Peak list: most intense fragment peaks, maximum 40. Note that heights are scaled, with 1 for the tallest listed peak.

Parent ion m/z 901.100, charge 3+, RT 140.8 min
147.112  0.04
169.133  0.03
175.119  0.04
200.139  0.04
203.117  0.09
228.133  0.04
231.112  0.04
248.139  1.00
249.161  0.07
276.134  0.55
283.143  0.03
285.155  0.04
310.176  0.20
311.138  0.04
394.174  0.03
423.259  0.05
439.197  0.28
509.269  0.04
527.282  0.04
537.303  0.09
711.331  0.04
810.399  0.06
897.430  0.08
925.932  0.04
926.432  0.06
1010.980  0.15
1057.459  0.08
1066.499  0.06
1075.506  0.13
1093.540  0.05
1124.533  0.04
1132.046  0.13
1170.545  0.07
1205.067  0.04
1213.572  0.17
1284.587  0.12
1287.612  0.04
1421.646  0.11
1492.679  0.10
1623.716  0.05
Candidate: (cam)-AFYIEGLNLMAHNLC(cam)SGTDNIYK
Confidence: medium, 65%
Alternative assignments: anything else - very low, 35%
Observed mass: 2700.278 Da
Interpreted peaks: {"147.112": "y1+", "200.139": "internal LN-CO", "228.133": "internal LN", "248.139": "a2+", "276.134": "b2+", "283.143": "internal FY-CO", "285.155": "internal GLN", "310.176": "y2+", "311.138": "internal FY", "423.259": "y3+", "439.197": "b3+", "537.303": "y4+", "711.331": "y12++", "810.399": "y7+", "897.430": "y8+", "925.932": "y16++", "926.432": "y16++ M+1", "1010.980": "y18++", "1057.459": "y9+", "1066.499": "y19-H2O++", "1075.506": "y19++", "1132.046": "y20++", "1170.545": "y10+", "1205.067": "y21-NH3++", "1213.572": "y21++", "1284.587": "y11+", "1421.646": "y12+", "1492.679": "y13+", "1623.716": "y14+"}

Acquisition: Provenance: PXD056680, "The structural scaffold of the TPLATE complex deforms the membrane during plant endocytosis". Sampled organism(s): Arabidopsis thaliana. Protein cleavage by trypsin.